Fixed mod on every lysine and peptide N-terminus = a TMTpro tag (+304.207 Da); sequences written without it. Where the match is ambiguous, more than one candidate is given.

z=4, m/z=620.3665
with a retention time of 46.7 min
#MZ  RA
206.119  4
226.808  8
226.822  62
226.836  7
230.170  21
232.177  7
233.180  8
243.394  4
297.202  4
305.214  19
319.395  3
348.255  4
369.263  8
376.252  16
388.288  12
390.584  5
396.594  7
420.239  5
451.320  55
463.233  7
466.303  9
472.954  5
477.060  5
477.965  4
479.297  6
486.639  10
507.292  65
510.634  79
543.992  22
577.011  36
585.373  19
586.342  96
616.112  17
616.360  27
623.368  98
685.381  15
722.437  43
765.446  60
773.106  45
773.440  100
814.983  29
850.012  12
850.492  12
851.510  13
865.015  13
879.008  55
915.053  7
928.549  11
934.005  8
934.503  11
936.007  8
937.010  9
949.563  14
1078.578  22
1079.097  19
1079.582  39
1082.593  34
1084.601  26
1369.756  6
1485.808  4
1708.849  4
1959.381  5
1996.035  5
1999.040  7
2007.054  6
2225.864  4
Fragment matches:
whole tag: 305.21
b1^2: 369.26
y1: 451.32
b3^2: 466.30
b8^3: 510.63
b5-NH3^2: 585.37
b10^3: 586.34
precursor-NH3^4: 616.11
precursor-NH3^4+i: 616.36
y3: 623.37
y4: 722.44
b8^2: 765.45
b9^2: 814.98
y5: 850.49
b10^2: 879.01
b11^2: 928.55
y6: 949.56
Candidate sequences:
#1 KGHVRPMDVQVGDK, probability 99%
Modified residues: only the fixed ones
Formula: C90[13C]21H187N25[15N]6O29S
Monoisotopic mass: 2477.4358 Da
Precursor error: +0.4 ppm
Explained intensity: 46%
Backbone bonds with an ion: 7 of 13
Protein match: Co-chaperonin GroES (groES, Q6MI28)
Protein's organism: Bdellovibrio bacteriovorus
Observed mass: 2477.437 Da
Residues the ladder does not order: G2-H3, V4-D8, G12-D13

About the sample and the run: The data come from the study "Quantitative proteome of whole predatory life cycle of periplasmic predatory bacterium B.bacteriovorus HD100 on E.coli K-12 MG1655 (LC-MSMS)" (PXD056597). Sample species: Bdellovibrio bacteriovorus HD100. Digest: trypsin. Measurements were performed with Orbitrap Fusion Lumos as the instrument.